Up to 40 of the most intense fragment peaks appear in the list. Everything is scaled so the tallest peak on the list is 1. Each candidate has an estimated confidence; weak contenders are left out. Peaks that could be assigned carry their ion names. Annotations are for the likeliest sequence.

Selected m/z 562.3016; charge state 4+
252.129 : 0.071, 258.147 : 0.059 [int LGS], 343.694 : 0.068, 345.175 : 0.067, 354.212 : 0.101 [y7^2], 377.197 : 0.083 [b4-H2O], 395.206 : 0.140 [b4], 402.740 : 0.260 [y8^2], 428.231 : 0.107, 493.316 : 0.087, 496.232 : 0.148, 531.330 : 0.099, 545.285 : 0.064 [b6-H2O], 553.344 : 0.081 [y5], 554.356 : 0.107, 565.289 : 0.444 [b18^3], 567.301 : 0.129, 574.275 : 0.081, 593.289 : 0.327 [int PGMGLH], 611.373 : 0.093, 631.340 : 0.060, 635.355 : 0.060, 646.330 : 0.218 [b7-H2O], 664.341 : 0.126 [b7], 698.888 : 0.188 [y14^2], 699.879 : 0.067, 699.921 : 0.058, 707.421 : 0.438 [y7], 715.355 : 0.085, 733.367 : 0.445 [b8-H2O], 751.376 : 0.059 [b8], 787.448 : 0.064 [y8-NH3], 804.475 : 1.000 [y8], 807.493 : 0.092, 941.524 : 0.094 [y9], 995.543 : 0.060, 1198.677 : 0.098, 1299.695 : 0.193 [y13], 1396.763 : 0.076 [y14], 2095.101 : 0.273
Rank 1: HLGSPATSVPGMGLHPPGPPLAR
Assignment confidence: fairly confident
Mass error: -0.8 ppm
Backbone bonds with an ion: 9 of 22
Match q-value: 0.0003
Source protein: Endoplasmic reticulum junction formation protein lunapark (LNPK, Q9C0E8)
Location: 224-246
Observed mass: 2245.177 Da
Residues whose order the peaks leave open: H1-S4, P5-T7, G11-L14, P17-G18, P19-R23

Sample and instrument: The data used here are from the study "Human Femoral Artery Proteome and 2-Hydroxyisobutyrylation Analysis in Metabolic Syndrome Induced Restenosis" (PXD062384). Sample organism: Homo sapiens. The peptides come from proteins digested with trypsin. Acquired on timsTOF Pro. Charge deconvolution was applied to those fragments whose charge was readable.